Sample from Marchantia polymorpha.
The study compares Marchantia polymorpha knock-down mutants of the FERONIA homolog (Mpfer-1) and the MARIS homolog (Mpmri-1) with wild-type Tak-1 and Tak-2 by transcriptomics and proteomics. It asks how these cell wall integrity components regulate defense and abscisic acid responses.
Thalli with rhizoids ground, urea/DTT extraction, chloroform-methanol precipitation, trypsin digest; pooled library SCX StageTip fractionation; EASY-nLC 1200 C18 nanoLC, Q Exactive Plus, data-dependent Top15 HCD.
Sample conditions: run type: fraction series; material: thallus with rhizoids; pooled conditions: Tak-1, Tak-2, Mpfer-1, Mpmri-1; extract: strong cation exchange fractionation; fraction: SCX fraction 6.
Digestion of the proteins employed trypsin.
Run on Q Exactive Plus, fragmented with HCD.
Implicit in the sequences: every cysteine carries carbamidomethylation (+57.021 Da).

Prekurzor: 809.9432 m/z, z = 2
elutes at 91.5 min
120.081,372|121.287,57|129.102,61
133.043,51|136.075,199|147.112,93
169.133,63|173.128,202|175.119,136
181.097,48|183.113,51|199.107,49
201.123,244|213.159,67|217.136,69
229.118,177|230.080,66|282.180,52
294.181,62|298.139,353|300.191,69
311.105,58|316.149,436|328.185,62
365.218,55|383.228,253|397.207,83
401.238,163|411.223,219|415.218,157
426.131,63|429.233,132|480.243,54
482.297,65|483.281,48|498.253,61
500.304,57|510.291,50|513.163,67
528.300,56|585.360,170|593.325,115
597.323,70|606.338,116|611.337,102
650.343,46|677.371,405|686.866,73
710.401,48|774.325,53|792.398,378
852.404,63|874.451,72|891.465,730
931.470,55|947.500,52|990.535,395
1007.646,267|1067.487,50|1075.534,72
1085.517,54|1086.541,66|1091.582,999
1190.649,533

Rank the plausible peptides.
  LDSIVTVVDAGNFLR: 99%

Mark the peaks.
  1091.582 y10+
  891.465 y8+
  1190.649 y11+
  316.149 b3+
  677.371 y6+
  990.535 y9+
  792.398 y7+
  120.081 imm(F)
  298.139 b3-H2O+
  201.123 a2+
  411.223 b4-H2O+
  229.118 b2+
  401.238 a4+
  415.218 int. DSIV
  175.119 y1+
  429.233 b4+
  606.338 y5+
  611.337 b6-H2O+
  300.191 int. SIV
  213.159 int. IV
  500.304 a5+
  528.300 b5+
  282.180 int. SIV-H2O
  510.291 b5-H2O+
  710.401 b7-H2O+